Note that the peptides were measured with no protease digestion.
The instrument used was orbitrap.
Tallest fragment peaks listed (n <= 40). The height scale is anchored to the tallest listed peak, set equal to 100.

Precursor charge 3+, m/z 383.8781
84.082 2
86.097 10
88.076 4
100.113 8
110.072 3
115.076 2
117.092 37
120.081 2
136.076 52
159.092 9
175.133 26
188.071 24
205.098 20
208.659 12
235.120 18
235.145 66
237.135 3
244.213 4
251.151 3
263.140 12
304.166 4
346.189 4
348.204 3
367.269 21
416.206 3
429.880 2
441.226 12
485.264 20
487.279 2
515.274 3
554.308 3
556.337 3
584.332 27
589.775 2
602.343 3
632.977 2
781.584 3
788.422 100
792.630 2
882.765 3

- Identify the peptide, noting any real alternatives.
  1) VYVPHIHVW	0.99

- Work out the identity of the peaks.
  788.422 y6, 235.145 a2, 136.076 imm(Y), 584.332 int PHIHV, 485.264 int PHIH, 205.098 y1, 235.120 int PH, 263.140 b2, 441.226 y3, 86.097 imm(L/I), 159.092 imm(W), 304.166 y2, 346.189 y5(2+), 251.151 int HI, 110.072 imm(H), 237.135 int HV, 348.204 int PHI, 554.308 y4, 487.279 int HIHV

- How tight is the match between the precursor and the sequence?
  A theoretical m/z of 383.8783 puts the error at -0.5 ppm.

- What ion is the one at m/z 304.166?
  The ion at m/z 304.166 is y2, corresponding to the last 2 residues (VW), charge 1+.